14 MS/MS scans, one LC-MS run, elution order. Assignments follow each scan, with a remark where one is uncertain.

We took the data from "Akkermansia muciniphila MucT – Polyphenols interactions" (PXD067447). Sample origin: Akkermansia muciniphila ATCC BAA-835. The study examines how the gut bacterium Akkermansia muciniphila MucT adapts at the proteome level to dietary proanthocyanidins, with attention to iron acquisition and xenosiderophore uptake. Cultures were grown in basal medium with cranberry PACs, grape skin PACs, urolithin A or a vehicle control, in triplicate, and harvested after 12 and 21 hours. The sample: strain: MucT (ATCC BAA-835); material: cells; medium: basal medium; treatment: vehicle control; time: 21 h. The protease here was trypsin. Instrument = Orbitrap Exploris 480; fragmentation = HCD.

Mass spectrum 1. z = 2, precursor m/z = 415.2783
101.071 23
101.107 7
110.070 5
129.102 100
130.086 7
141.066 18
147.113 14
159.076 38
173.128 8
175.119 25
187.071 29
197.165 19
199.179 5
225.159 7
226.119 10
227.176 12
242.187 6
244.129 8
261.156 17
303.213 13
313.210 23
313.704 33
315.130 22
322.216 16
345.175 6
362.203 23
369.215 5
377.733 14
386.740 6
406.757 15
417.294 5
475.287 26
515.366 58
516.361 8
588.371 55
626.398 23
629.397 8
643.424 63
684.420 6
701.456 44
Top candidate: KLILTNK
P(correct): 99%
Alternatives: nothing close
Calculated monoisotopic mass: 828.5433 Da
Intensity explained: 39%
Observed mass: 828.542 Da
Interpreted peaks: a1 = 101.107, y1-H2O = 129.102, y1-NH3 = 130.086, y1 = 147.113, b2-NH3 = 225.159, b2 = 242.187, y2-NH3 = 244.129, y2 = 261.156, y3-NH3 = 345.175, y3 = 362.203, y4 = 475.287, y5 = 588.371, y6 = 701.456

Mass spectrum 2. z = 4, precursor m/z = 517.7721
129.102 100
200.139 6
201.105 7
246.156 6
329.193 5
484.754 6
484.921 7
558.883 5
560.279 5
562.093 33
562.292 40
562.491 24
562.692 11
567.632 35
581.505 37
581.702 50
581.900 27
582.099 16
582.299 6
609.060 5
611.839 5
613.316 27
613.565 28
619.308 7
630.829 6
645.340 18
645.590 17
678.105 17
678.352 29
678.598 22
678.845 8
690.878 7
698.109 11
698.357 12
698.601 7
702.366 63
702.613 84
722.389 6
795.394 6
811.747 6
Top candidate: IVKTDSGKEYTLSREDAR
P(correct): 60%
Alternatives: nothing close
Observed mass: 2067.059 Da
Interpreted peaks: y2 = 246.156, y16+++ = 619.308

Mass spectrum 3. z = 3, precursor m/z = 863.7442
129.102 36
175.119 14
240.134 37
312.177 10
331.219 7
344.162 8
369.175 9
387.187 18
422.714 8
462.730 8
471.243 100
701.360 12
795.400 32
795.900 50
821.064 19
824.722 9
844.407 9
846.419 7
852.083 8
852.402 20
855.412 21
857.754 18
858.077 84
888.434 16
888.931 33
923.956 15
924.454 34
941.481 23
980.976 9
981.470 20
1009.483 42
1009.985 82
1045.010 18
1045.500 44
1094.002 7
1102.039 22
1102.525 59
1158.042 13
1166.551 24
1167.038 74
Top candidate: EKENAGNAADTSPYTVPPESAERR
P(correct): 99%
Alternatives: nothing close
Calculated monoisotopic mass: 2588.2103 Da
Intensity explained: 70%
Observed mass: 2588.211 Da
Interpreted peaks: y1 = 175.119, b2-H2O = 240.134, y2 = 331.219, b3-H2O = 369.175, b3 = 387.187, y7++ = 422.714, y8-NH3++ = 462.730, y8++ = 471.243, y12++ = 701.360, y14++ = 795.400, y14++ iso1 = 795.900, y15-NH3++ = 844.407, prec-H2O+++ = 857.754, prec-NH3+++ = 858.077, y16++ = 888.434, y16++ iso1 = 888.931, y17++ = 923.956, y8-NH3 = 924.454, y8 = 941.481, y18++ = 980.976, y18++ iso1 = 981.470, y19++ = 1009.483, y19++ iso1 = 1009.985, y20++ = 1045.010, y21++ = 1102.039, y22-NH3++ = 1158.042, y22++ = 1166.551

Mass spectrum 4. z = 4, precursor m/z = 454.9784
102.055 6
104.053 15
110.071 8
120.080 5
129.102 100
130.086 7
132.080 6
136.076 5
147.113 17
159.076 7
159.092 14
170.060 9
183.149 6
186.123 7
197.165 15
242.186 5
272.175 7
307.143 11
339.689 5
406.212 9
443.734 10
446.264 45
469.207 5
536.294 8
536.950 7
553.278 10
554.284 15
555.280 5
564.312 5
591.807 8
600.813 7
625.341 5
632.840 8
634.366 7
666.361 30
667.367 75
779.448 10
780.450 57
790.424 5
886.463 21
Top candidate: WLDAMEGKPGNDDLKK
P(correct): 90%
Alternatives: nothing close
Calculated monoisotopic mass: 1815.8825 Da
Intensity explained: 36%
Observed mass: 1815.884 Da
Interpreted peaks: imm. E = 102.055, imm. M = 104.053, y1-H2O = 129.102, y1-NH3 = 130.086, y1 = 147.113, imm. W = 159.092, a2 = 272.175, y8++ = 443.734, y10++ = 536.294, y11-H2O++ = 591.807, y11++ = 600.813, y8 = 886.463
Likely interfering peptide: KILFVGCK/2 at m/z 454.28, with b2 = 242.186, y3 = 307.143, y4 = 406.212, y5 = 553.278, y6 = 666.361, y7 = 779.448

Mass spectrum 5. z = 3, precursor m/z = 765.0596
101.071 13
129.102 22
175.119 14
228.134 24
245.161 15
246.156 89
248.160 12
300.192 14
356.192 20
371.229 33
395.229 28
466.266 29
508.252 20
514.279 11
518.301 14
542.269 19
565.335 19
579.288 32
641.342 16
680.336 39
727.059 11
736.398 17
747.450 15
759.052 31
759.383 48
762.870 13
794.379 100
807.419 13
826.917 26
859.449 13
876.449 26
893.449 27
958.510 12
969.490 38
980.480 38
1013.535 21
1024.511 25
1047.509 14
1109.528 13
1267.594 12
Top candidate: GGLQWVKKEGTESVNTAFDAR
P(correct): 99%
Alternatives: nothing close
Calculated monoisotopic mass: 2292.1499 Da
Intensity explained: 71%
Observed mass: 2292.157 Da
Interpreted peaks: imm. Q = 101.071, y1 = 175.119, b3 = 228.134, y2 = 246.156, b4 = 356.192, y4 = 508.252, a5 = 514.279, b5 = 542.269, y5 = 579.288, b6 = 641.342, y6 = 680.336, prec-H2O+++ = 759.052, prec-NH3+++ = 759.383, y14++ = 762.870, y7 = 794.379, b15++ = 807.419, y15++ = 826.917, y16++ = 876.449, y8 = 893.449, y17++ = 969.490, y9 = 980.480, b19++ = 1024.511, y10 = 1109.528, y12 = 1267.594

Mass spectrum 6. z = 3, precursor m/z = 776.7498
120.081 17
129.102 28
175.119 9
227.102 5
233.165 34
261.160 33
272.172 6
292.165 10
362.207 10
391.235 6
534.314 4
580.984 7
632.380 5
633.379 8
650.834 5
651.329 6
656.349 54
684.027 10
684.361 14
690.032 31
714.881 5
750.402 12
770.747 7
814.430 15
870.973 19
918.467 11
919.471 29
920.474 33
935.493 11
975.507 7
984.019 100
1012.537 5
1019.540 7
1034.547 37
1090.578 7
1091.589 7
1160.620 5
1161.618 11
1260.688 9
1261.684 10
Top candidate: FLTPELQAKLAQEQEEAARR
P(correct): 90%
Alternatives: nothing close
Calculated monoisotopic mass: 2327.2234 Da
Intensity explained: 69%
Observed mass: 2327.228 Da
Interpreted peaks: imm. F = 120.081, y1 = 175.119, int PE = 227.102, a2 = 233.165, b2 = 261.160, b3 = 362.207, y11++ = 650.834, y11++ iso1 = 651.329, y17+++ = 656.349, y18+++ = 690.032, y12++ = 714.881, y13++ = 750.402, prec-H2O+++ = 770.747, y14++ = 814.430, y15++ = 870.973, b16-H2O++ = 919.471, y16++ = 935.493, y17-NH3++ = 975.507, y17++ = 984.019, y18++ = 1034.547

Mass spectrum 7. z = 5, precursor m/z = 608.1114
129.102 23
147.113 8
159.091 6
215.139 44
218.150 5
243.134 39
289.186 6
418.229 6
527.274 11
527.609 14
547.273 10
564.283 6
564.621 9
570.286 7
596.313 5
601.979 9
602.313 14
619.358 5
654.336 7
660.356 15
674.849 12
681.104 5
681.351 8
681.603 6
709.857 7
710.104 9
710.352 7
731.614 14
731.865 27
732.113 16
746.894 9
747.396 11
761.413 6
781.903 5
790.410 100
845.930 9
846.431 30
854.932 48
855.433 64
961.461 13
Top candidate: ISDWGKEFAGQNGGKLPSSGMKDSLLSAR
P(correct): 60%
Alternatives: nothing close
Observed mass: 3035.521 Da
Interpreted peaks: imm. W = 159.091, y13++ = 674.849, y7 = 761.413
Likely interfering peptide: IESGKFAKDWLEEAAK/3 at m/z 607.99, with y1 = 147.113, y2 = 218.150, b2 = 243.134, y3 = 289.186, y4 = 418.229, y5 = 547.273, y6 = 660.356, y7 = 846.431, y8 = 961.461

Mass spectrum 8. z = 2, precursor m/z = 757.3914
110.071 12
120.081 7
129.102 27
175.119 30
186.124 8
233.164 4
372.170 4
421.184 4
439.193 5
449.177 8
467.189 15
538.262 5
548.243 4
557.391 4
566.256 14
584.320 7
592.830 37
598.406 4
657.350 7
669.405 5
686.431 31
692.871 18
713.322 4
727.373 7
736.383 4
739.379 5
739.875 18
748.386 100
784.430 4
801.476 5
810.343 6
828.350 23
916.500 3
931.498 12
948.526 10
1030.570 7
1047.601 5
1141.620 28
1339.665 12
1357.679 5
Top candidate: EAEHVFDELLRR
P(correct): 99%
Alternatives: nothing close
Calculated monoisotopic mass: 1512.7685 Da
Intensity explained: 76%
Observed mass: 1512.768 Da
Interpreted peaks: imm. H = 110.071, imm. F = 120.081, y1 = 175.119, a4 = 439.193, b4-H2O = 449.177, b4 = 467.189, a5 = 538.262, b5-H2O = 548.243, y4 = 557.391, b5 = 566.256, y9-NH3++ = 584.320, y9++ = 592.830, y10++ = 657.350, y5-NH3 = 669.405, y5 = 686.431, y11++ = 692.871, b6 = 713.322, prec-H2O++ = 748.386, y6-NH3 = 784.430, b7-H2O = 810.343, b7 = 828.350, y7-NH3 = 931.498, y7 = 948.526, y8-NH3 = 1030.570, y8 = 1047.601, b11 = 1339.665

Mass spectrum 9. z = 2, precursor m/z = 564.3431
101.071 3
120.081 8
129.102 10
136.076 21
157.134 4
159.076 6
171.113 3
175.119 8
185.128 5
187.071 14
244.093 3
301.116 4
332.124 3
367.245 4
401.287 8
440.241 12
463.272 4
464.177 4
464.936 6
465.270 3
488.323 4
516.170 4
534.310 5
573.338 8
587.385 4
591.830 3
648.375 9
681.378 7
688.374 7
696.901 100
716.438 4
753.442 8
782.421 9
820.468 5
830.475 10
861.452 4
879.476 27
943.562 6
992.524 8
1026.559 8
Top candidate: LALNEVSLIR
P(correct): 99%
Alternatives: nothing close
Calculated monoisotopic mass: 1126.6710 Da
Intensity explained: 15%
Observed mass: 1126.672 Da
Interpreted peaks: a2 = 157.134, y1 = 175.119, b2 = 185.128, y3 = 401.287, y8-H2O++ = 463.272, y4 = 488.323, y5 = 587.385, y6 = 716.438, y7 = 830.475, y8 = 943.562
Likely interfering peptide: YGQDFSIPTFAGMKK/3 at m/z 563.95, with b4 = 464.177, y5 = 534.310, y6 = 681.378, y7 = 782.421, y8 = 879.476

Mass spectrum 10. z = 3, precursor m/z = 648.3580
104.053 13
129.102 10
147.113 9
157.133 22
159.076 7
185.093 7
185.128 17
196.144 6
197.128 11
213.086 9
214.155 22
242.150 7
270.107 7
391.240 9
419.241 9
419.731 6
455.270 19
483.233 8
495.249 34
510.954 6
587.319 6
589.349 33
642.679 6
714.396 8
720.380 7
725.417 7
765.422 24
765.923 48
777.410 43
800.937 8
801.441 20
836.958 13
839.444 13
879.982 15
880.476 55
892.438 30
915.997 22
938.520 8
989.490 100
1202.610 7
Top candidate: LASAAPADKLRETLDMLK
P(correct): 70%
Alternatives: LAGTAPADKLREALEM(ox)LK 15%
Different peptides fit this precursor.
Observed mass: 1942.052 Da
Interpreted peaks (top candidate): imm. M = 104.053, y1-H2O = 129.102, y1 = 147.113, a2 = 157.133, b2 = 185.128, y3 = 391.240, prec-NH3+++ = 642.679, y13++ = 765.422, y14++ = 800.937, y16++ = 879.982, b10 = 938.520

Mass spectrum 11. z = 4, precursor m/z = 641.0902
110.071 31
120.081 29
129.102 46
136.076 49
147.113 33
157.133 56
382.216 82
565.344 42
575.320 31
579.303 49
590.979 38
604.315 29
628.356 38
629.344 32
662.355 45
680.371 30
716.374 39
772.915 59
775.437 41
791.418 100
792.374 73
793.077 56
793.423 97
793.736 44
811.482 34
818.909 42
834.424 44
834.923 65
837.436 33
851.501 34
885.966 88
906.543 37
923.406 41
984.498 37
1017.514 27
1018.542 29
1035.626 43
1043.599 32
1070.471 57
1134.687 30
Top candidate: ALTRWYPELEQMHLIDYKVR
P(correct): 99%
Alternatives: nothing close
Calculated monoisotopic mass: 2560.3260 Da
Intensity explained: 43%
Observed mass: 2560.332 Da
Interpreted peaks: imm. H = 110.071, imm. Y = 136.076, a2 = 157.133, y4 = 565.344, y14+++ = 590.979, b5 = 628.356, y5-H2O = 662.355, y5 = 680.371, y11++ = 716.374, y12++ = 772.915, b6 = 791.418, y18+++ = 793.077, y13++ = 837.436, y14++ = 885.966, y7 = 906.543, b8 = 1017.514, y8 = 1043.599

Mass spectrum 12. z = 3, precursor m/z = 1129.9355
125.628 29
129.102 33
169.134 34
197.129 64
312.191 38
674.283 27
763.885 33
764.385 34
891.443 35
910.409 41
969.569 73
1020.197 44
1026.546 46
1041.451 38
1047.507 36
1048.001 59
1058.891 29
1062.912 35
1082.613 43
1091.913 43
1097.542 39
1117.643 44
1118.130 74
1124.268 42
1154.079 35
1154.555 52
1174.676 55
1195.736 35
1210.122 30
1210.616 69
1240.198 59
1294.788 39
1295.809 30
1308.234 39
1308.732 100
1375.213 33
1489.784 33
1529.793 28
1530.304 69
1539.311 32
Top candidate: MAIENDVHMIGMSSLAAGHKVLLPALVEELAK
P(correct): 90%
Alternatives: nothing close
Calculated monoisotopic mass: 3386.7764 Da
Intensity explained: 43%
Observed mass: 3386.785 Da
Interpreted peaks: y1-H2O = 129.102, b6 = 674.283, b8 = 910.409, y9 = 969.569, b9 = 1041.451, b20++ = 1047.507, b20++ iso1 = 1048.001, y22++ = 1117.643, prec-NH3+++ = 1124.268, b10 = 1154.555, y11 = 1195.736, b23++ = 1210.122, b23++ iso1 = 1210.616, y12 = 1294.788, y25++ = 1308.234, y25++ iso1 = 1308.732

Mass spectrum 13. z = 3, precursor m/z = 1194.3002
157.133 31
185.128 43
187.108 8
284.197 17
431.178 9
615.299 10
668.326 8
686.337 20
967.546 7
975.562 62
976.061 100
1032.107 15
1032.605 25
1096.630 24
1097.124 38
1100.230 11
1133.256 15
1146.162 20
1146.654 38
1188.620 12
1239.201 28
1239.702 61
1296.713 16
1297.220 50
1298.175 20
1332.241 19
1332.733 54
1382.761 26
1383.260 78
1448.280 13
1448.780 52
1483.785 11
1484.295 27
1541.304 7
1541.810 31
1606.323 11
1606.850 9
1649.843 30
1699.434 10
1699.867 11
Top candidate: AIVSEDAMTADWVELPPALLRETSNRILNEVK
P(correct): 90%
Alternatives: nothing close
Calculated monoisotopic mass: 3579.8607 Da
Intensity explained: 72%
Observed mass: 3579.879 Da
Interpreted peaks: a2 = 157.133, b2 = 185.128, b3 = 284.197, int VSED = 431.178, b6 = 615.299, b7-H2O = 668.326, b7 = 686.337, y17++ = 975.562, y17++ iso1 = 976.061, y18++ = 1032.107, y18++ iso1 = 1032.605, y19++ = 1096.630, y19++ iso1 = 1097.124, y20++ = 1146.162, prec-NH3+++ = 1188.620, y21++ = 1239.201, y21++ iso1 = 1239.702, y22++ = 1296.713, y23++ = 1332.241, y23++ iso1 = 1332.733, y24++ = 1382.761, y24++ iso1 = 1383.260, y25++ = 1448.280, y26++ = 1483.785, y26++ iso1 = 1484.295, y27++ = 1541.304

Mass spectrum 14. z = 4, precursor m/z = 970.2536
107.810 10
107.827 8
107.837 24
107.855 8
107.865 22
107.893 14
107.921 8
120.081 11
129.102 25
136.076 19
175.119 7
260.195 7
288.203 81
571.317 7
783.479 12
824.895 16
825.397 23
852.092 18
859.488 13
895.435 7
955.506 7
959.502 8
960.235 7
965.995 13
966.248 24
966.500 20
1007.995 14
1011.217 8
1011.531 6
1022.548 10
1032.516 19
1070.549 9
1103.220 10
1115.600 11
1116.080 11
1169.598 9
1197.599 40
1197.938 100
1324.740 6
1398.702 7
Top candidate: HIGPQGEERREMLDSLGYRTLDELIADIVPADIR
P(correct): 60%
Alternatives: nothing close
Observed mass: 3876.985 Da
Interpreted peaks: imm. Y = 136.076, y1 = 175.119, y2 = 288.203, y5 = 571.317, y7 = 783.479, b14++ = 824.895, b14++ iso1 = 825.397, b22+++ = 852.092, prec-NH3++++ = 965.995, prec-NH3++++ iso1 = 966.248, prec-NH3++++ iso2 = 966.500, b27+++ = 1032.516, b29+++ = 1103.220, y20++ = 1115.600, b32+++ = 1197.599, b32+++ iso1 = 1197.938, y12 = 1324.740, b24++ = 1398.702